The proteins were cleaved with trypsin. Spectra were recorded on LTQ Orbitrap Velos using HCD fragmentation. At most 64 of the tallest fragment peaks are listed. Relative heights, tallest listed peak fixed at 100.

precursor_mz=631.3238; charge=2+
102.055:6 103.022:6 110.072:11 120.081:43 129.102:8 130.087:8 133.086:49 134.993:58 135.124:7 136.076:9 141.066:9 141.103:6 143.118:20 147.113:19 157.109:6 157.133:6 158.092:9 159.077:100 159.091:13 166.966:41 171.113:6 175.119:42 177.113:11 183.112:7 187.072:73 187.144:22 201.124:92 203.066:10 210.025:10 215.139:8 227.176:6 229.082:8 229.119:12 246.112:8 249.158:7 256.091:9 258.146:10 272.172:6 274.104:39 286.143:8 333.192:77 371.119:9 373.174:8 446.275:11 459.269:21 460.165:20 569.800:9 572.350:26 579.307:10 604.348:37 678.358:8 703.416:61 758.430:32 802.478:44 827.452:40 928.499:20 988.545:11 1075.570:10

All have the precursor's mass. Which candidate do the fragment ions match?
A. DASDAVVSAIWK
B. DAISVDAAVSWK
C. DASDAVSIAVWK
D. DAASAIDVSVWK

Choice A, DASDAVVSAIWK. Matched ions (b and y): 11 for A, 4 for B, 9 for C and 4 for D.

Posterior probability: 0.99
Peak annotations: 129.10: y1-H2O; 130.09: y1-NH3; 143.12: AV-CO internal; 147.11: y1; 159.08: a2; 159.09: immonium W; 171.11: AV internal; 187.07: b2; 203.07: SD internal; 246.11: a3; 256.09: b3-H2O; 258.15: VSA internal; 274.10: b3; 333.19: y2; 371.12: b4-H2O; 373.17: SDAV internal; 446.28: y3; 460.17: b5; 604.35: y5; 703.42: y6; 802.48: y7; 988.55: y9; 1075.57: y10